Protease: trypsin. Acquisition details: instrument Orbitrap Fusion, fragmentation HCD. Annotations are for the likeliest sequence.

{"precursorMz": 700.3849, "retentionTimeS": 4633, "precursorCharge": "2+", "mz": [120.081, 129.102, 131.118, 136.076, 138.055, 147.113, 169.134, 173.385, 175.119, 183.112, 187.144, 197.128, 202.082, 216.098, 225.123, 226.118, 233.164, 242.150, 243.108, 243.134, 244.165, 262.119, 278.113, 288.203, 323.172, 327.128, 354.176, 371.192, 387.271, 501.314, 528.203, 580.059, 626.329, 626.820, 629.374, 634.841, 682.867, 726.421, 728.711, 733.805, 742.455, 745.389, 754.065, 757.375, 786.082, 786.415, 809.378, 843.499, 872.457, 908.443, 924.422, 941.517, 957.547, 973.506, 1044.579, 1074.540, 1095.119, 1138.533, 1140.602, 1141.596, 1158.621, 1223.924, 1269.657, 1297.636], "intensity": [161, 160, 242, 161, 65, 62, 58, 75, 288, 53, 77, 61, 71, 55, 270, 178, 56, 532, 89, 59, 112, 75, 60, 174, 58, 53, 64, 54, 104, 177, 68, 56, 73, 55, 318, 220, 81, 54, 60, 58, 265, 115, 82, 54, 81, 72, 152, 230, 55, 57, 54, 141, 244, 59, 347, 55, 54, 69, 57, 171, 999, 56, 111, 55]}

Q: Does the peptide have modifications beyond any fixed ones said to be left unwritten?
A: Modifications to report: none.

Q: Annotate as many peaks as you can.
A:
y1+: 175.119
y2+: 288.203
y3+: 387.271
y4+: 501.314
y5+: 629.374
y6+: 742.455
y7+: 843.499
y8+: 957.547
y9+: 1044.579
y10+: 1158.621
b2+: 242.150
y10-H2O+: 1140.602
y10-NH3+: 1141.596
y11-NH3+: 1269.657
y11-H2O++: 634.841
b2-NH3+: 225.123
internal-NS: 202.082
internal-NT: 216.098
internal-QN: 243.108

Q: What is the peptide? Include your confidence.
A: IQNSNTLQNVLR
Probability correct: 0.99
Also possible: none found